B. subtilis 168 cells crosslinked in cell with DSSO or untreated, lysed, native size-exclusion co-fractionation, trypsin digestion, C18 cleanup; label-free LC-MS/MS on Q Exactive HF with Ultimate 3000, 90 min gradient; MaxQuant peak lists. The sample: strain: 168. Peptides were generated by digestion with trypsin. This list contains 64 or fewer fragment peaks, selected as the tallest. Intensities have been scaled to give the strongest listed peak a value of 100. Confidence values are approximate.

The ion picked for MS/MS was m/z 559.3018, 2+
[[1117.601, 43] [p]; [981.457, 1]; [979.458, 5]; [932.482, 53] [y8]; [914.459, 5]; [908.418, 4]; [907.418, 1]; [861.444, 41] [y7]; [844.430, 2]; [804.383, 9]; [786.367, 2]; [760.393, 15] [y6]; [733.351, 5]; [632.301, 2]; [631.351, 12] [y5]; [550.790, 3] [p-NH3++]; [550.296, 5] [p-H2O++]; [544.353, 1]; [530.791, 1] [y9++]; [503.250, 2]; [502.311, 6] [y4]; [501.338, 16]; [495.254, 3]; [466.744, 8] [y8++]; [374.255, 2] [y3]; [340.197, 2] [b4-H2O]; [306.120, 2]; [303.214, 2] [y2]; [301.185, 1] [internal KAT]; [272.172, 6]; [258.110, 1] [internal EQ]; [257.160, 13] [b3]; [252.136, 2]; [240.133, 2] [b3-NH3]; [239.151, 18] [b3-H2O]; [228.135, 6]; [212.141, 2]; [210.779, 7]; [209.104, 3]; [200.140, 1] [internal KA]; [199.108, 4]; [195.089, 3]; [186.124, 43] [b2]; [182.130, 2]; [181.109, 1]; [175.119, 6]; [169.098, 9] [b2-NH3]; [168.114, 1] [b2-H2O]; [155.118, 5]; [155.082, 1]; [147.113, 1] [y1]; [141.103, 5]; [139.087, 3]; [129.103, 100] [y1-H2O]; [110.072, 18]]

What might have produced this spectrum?
GKATEEQARK (99%)

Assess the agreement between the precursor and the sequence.
The deviation from the calculated m/z of 559.3016 is +0.3 ppm.

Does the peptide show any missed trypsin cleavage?
2, after K2 and R9.

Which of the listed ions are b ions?
b2 and b3.